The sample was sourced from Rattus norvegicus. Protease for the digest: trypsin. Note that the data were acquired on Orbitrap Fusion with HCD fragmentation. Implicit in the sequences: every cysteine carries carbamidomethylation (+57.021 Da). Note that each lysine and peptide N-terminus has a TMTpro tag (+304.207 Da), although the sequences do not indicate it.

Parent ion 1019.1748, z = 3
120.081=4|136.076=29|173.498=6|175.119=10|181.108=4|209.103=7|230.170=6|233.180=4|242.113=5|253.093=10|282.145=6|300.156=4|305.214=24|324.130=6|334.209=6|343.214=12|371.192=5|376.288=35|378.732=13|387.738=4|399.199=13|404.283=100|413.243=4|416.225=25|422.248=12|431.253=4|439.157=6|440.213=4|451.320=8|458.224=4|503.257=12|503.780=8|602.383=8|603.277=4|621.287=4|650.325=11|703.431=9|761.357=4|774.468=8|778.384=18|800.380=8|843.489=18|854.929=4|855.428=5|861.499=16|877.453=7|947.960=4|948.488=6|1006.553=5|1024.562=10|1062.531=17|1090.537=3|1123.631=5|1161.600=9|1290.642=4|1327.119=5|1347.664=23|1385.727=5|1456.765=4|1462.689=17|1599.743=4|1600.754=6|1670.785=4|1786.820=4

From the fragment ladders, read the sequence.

The precursor ion at m/z 1019.1748 carries charge 3+, so its neutral mass is 3054.503 Da.

The y series is read from the C-terminus and starts from water plus a proton (19.018):
y1 175.119: +156.101 = R
y(n) 416.225: +241.106 = an unresolved gap
y(n) 503.257: +87.032 = S
y(n) 650.325: +147.068 = F
y(n) 778.384: +128.059 = Q
y(n) 877.453: +99.069 = V
y(n) 948.488: +71.035 = A
y(n) 1062.531: +114.043 = N
y(n) 1161.600: +99.069 = V
y(n) 1290.642: +129.042 = E
y(n) 1347.664: +57.022 = G
y(n) 1462.689: +115.025 = D
y(n) 1599.743: +137.054 = H
y(n) 1670.785: +71.042 = A
Gap between the last y ion and the whole peptide (MH+): 1384.72 = an unresolved gap

b series from the N-terminal end, starting value H+ (1.007):
b1 404.283: +403.276 = V with the terminal +304.21
b3 602.383: +198.100 = maybe P + T; order not shown
b4 703.431: +101.048 = T
b5 774.468: +71.037 = A
b6 861.499: +87.031 = S
b7 1024.562: +163.063 = Y
b8 1123.631: +99.069 = V
b10 1385.727: +262.096 = maybe D + F, or M + M; order not shown
b11 1456.765: +71.038 = A

Reading, N- to C-terminus: V<198.100>TASYV<262.096>AHDGEVNAVQFS<241.106>R (unresolved stretches are given as masses).

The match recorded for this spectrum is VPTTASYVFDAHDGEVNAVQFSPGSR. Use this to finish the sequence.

PT weighs 198.100, for the gap of 198.100.
FD weighs 262.095, for the gap of 262.096.
PGS weighs 241.106, for the gap of 241.106.
Total: 3054.501 Da calculated, 3054.503 Da from the precursor.

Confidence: high, 99%
Marked peaks: 120.08 -> immonium F | 136.08 -> immonium Y | 175.12 -> y1 | 181.11 -> internal-AH-CO | 209.10 -> internal-AH | 242.11 -> internal-SPG | 253.09 -> internal-HD | 282.15 -> internal-PTT-H2O | 300.16 -> internal-PTT | 305.21 -> tag ion | 324.13 -> internal-DAH | 371.19 -> internal-PTTA | 376.29 -> a1 | 399.20 -> y4-NH3 | 404.28 -> b1 | 416.23 -> y4 | 439.16 -> internal-DAHD | 458.22 -> internal-PTTAS | 503.26 -> y5 | 602.38 -> b3 | 621.29 -> internal-PTTASY | 650.33 -> y6 | 703.43 -> b4 | 761.36 -> y7-NH3 | 774.47 -> b5 | 778.38 -> y7 | 800.38 -> y15²⁺ | 843.49 -> b6-H2O | 854.93 -> b13²⁺ | 855.43 -> b13²⁺ iso1 | 861.50 -> b6 | 877.45 -> y8 | 947.96 -> b15²⁺ | 948.49 -> y9 | 1006.55 -> b7-H2O | 1024.56 -> b7 | 1062.53 -> y10 | 1123.63 -> b8 | 1161.60 -> y11 | 1290.64 -> y12 | 1347.66 -> y13 | 1385.73 -> b10 | 1456.77 -> b11 | 1462.69 -> y14 | 1599.74 -> y15 | 1600.75 -> y15 iso1 | 1670.79 -> y16